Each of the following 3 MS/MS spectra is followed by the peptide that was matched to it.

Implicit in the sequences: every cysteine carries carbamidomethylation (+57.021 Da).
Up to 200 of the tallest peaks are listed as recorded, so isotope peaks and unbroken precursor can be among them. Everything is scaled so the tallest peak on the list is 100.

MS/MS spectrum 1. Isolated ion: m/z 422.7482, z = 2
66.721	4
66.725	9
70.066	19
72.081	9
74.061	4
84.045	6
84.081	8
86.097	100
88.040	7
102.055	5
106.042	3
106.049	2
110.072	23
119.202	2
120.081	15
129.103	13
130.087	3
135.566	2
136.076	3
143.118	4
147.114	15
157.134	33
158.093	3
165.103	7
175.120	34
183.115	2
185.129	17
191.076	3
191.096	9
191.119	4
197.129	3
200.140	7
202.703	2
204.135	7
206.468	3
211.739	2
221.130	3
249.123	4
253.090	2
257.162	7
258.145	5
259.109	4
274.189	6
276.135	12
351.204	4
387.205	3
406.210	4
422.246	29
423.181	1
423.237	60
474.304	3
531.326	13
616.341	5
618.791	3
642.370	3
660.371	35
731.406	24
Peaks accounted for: 175.120 y(1) +R; 274.189 y(2) +V; 474.304 y(4) +SI; 531.326 y(5) +G; 660.371 y(6) +E; 731.406 y(7) +A; 185.129 b(2) +LA; 158.093 y(1)-NH3; 257.162 y(2)-NH3; 157.134 a(2); 258.145 int(GSI); 72.081 Imm-V; 84.045 Imm-E-H2O; 86.097 Imm-L/I; 102.055 Imm-E
Peptide candidates:
- LAEGSIVR: 0.95
Cleavages seen: 6 of 7
Order not fixed by the main ion series: S5-I6

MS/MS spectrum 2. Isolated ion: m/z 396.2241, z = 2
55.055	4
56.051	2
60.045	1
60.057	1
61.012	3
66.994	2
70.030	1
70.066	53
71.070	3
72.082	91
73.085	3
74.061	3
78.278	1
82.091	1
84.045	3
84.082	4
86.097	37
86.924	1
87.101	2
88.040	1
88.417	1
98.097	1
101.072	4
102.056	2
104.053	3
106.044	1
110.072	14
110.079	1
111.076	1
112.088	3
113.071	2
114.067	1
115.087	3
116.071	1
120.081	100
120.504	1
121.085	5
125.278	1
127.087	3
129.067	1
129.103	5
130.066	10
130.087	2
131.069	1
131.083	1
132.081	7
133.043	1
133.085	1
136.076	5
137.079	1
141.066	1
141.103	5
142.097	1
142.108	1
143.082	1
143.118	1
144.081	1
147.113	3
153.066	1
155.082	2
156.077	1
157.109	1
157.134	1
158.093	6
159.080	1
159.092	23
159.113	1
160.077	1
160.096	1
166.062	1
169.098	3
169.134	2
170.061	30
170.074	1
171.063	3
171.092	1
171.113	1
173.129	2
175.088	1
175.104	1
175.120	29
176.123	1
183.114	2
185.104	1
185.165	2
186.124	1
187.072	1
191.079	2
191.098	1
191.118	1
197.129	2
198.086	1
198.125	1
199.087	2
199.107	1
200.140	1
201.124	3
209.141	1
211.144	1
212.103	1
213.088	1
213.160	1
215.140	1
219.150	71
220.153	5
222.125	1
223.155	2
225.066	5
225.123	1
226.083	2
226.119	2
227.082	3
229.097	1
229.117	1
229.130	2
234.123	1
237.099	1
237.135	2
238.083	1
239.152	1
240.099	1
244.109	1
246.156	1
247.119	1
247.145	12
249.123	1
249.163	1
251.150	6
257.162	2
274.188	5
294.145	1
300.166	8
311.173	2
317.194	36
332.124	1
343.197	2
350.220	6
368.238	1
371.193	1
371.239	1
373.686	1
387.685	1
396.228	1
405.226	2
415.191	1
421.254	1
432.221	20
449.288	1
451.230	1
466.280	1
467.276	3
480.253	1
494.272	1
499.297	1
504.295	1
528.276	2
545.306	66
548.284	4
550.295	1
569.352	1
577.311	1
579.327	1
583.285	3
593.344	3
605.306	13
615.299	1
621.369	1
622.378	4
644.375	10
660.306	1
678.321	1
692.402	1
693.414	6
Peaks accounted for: 175.120 y(1) +R; 246.156 y(2) +A; 317.194 y(3) +A; 432.221 y(4) +D; 545.306 y(5) +L; 644.375 y(6) +V; 247.145 b(2) +FV; 157.109 y(1)-H2O; 158.093 y(1)-NH3; 300.166 y(3)-NH3; 415.191 y(4)-NH3; 219.150 a(2); 396.228 parent^2+; 115.087 int(AA-CO); 143.082 int(AA); 185.165 int(VL-CO); 187.072 int(DA); 201.124 int(LD-CO); 213.160 int(VL); 229.117 int(LD); 371.193 int(LDAA); 72.082 Imm-V; 86.097 Imm-L/I; 88.040 Imm-D; 112.088 Imm-R-NH3; 120.081 Imm-F; 73.085 Imm-V 13C; 87.101 Imm-L/I 13C; 121.085 Imm-F 13C; 176.123 y(1) 13C; 220.153 a(2) 13C
Peptide candidates:
- FVLDAAR: 0.95
Cleavages seen: 6 of 6
Order not fixed by the main ion series: none

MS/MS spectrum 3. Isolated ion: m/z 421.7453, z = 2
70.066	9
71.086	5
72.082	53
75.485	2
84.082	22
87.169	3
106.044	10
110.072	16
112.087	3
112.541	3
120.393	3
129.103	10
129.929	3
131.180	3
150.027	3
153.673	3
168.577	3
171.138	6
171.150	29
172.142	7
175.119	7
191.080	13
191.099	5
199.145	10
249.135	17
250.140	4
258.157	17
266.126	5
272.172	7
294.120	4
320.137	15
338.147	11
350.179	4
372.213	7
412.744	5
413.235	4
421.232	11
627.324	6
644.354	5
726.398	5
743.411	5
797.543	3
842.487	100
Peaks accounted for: 175.119 y(1) +R; 272.172 y(2) +P; 258.157 y(4)^2+ +SR; 644.354 y(5) +E; 743.411 y(6) +V; 372.213 y(6)^2+; 199.145 b(2) +VV; 627.324 y(5)-NH3; 726.398 y(6)-NH3; 171.150 a(2); 412.744 parent-H2O^2+; 413.235 parent-NH3^2+; 842.487 parent; 70.066 Imm-P; 72.082 Imm-V; 112.087 Imm-R-NH3
Peptide candidates:
- VVESRPR: 0.85
- other: 0.15
Cleavages seen: 5 of 6
Order not fixed by the main ion series: S4-R5

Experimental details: Sample source (organism): Streptomyces rimosus subsp. rimosus. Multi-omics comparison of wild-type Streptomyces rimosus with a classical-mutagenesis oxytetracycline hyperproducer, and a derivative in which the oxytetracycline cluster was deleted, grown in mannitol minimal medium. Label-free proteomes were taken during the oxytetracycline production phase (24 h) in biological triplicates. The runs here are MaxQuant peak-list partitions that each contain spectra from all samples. Sample details: material: cells. Peptides were generated by digestion with trypsin. Instrument = Q Exactive HF. Fragments with a clear isotope pattern were recalculated as singly charged ions.